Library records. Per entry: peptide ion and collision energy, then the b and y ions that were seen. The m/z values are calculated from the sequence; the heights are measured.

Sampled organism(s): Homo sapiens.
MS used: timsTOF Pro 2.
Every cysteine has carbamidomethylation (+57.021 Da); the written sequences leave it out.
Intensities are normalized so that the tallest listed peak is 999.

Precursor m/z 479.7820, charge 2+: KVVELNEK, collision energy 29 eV
228.171	991	b2
503.282	787	y4
632.325	858	y5
731.393	999	y6
812.451	669	b7
830.462	976	y7

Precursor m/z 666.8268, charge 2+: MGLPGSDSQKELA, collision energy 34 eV
302.153	722	b3
460.277	486	y4
543.260	763	b6
658.286	999	b7
675.367	382	y6
873.377	518	b9
934.448	800	y9
1031.500	680	y10
1130.515	471	b11

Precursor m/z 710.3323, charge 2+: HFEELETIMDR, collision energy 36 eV
414.177	895	b3
635.318	559	y5
764.361	999	y6
877.445	671	y7
1135.530	805	y9
1282.598	611	y10

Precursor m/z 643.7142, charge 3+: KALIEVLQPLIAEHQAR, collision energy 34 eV
356.180	420	y6^2
374.215	370	y3
426.307	223	b4
511.274	723	y4
517.791	288	y9^2
555.350	359	b5
640.316	335	y5
654.419	599	b6
711.353	594	y6
752.418	203	y13^2
767.503	309	b7
824.437	276	y7
895.561	999	b8
937.521	94	y8
1034.574	68	y9
1105.698	179	b10
1162.633	250	y10